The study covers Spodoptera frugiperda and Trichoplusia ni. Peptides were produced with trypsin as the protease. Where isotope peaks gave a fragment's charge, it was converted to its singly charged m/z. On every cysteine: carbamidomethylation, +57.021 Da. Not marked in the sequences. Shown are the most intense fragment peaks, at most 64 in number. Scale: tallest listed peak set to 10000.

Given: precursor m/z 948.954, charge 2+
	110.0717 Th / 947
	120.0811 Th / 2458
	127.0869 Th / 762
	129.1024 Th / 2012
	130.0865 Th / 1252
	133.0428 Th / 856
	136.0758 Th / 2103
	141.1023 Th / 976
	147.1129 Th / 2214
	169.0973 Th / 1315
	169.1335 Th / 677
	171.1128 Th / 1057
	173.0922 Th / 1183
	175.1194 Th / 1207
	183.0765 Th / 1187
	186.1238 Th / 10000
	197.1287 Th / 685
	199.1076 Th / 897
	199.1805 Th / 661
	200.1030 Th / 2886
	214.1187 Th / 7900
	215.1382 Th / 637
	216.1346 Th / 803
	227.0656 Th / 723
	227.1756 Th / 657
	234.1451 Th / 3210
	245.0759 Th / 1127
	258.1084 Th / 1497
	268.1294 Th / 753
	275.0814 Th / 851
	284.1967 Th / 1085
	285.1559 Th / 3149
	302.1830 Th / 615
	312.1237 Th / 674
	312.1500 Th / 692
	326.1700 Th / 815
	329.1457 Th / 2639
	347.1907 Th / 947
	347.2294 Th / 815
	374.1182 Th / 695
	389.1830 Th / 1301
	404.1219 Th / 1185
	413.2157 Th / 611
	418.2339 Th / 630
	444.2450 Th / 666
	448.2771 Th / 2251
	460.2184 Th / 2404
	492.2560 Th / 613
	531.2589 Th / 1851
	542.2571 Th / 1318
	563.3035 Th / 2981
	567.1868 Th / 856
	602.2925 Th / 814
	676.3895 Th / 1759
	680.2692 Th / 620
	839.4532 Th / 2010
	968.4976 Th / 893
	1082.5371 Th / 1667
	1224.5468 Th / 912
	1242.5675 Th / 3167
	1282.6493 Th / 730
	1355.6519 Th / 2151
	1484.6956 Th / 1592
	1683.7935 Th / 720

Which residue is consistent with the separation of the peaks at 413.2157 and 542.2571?
A difference of 129.0414 is observed; it matches glutamate (E), residue mass 129.0426.

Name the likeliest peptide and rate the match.
NVAQEICNEYIDTLSK
Estimated probability: 0.99
Not ruled out: -

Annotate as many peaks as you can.
129.1024: y1-H2O; 130.0865: y1-NH3; 133.0428: imm(C(cam)); 136.0758: imm(Y); 147.1129: y1; 171.1128: int VA; 186.1238: a2; 197.1287: int TL-H2O; 200.1030: int AQ; 214.1187: b2; 215.1382: int TL; 216.1346: y2-H2O; 234.1451: y2; 258.1084: int QE; 268.1294: b3-NH3; 275.0814: int CN; 285.1559: b3; 329.1457: int AQE; 347.2294: y3; 404.1219: int CNE; 413.2157: b4; 448.2771: y4; 542.2571: b5; 563.3035: y5; 567.1868: int CNEY; 676.3895: y6; 839.4532: y7; 968.4976: y8; 1082.5371: y9; 1224.5468: y10-H2O; 1242.5675: y10; 1355.6519: y11; 1484.6956: y12; 1683.7935: y14

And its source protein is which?
Vacuolar protein sorting-associated protein 52 homolog (SFRICE_006243, A0A2H1VY52, Spodoptera frugiperda), residues 229 to 244; number of other genes with the same peptide: 2.

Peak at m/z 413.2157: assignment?
Identity of m/z 413.2157: b4 - the first 4 residues (NVAQ), charge 1+.

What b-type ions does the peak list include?
b2, b3, b4 and b5.

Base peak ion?
The annotation at m/z 186.1238 is a2, which stands for the first 2 residues (NV), charge 1+, minus CO.